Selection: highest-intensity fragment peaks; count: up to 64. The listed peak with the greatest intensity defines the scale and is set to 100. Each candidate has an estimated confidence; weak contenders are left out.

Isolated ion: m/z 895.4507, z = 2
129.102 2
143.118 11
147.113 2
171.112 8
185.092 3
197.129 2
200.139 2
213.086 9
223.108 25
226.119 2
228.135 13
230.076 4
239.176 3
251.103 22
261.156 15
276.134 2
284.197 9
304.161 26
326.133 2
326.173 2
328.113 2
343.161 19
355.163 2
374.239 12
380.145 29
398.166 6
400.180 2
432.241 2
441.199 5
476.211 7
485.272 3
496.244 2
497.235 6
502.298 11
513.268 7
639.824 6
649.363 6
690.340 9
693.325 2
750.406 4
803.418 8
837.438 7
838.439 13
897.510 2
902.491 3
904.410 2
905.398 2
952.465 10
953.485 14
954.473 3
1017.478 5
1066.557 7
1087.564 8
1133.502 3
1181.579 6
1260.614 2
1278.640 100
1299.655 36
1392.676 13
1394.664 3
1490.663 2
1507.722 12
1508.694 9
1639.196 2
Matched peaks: internal IND at 343.16; y2 at 261.16; b8 at 838.44; y12 at 1392.68; y3 at 374.24; a2 at 143.12; y4 at 502.30; y8 at 952.47; b3 at 284.20; b2 at 171.11; y7 at 837.44; b5 at 513.27; y5 at 649.36; internal DPDI at 441.20; y6 at 750.41; y4-NH3 at 485.27; y1 at 147.11; y11-NH3 at 1260.61; b5-NH3 at 496.24; y1-H2O at 129.10; internal PDI at 326.17; internal DPD at 328.11
Ranked matches:
1. GLINDPDIDSTFQINK (prob. 99%)
Modifications: none | Chemical formula: C78H124N20O28 | Mass error: -1.4 ppm | Bond coverage: 12 of 15 | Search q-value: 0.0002

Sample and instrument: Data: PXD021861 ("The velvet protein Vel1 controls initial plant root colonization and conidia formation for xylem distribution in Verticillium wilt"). The biological source of the sample is Verticillium dahliae JR2. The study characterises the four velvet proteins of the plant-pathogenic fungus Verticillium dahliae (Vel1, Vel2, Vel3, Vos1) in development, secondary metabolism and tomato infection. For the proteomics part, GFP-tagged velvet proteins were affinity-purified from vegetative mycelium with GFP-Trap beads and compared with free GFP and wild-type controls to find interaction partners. Experimental condition: strain: JR2; material: mycelium; medium: potato dextrose medium; time: 72 h growth; extract: GFP-Trap affinity pull-down. The peptides result from digestion with trypsin. The spectra were recorded on Q Exactive HF. Charge deconvolution was applied to those fragments whose charge was readable.